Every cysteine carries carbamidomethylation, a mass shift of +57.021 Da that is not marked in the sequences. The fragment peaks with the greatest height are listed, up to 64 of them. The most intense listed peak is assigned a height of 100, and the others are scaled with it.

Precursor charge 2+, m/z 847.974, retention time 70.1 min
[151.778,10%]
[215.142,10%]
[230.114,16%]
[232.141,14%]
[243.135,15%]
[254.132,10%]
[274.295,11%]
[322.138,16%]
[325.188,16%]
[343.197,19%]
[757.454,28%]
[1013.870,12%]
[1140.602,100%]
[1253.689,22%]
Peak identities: [(232.14, "y2 +GR"), (757.45, "y7"), (1140.60, "y11"), (1253.69, "y12 +L"), (230.11, "b2 +QT"), (343.20, "b3 +L"), (325.19, "b3-H2O"), (215.14, "TL internal")]
Shortlist:
1) QTLVLPNGDILVAEGR [probable, 90%]
Modifications: none; Formula: C74H127N21O24; Theoretical neutral mass: 1693.9363 Da; Intensity explained: 75%; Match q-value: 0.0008; Order taken from the database: Q1-T2, P6-D9, I10-E14, G15-R16

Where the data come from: Digestion enzyme: trypsin. Mass spectrometer: Q Exactive. Fragmentation method: HCD.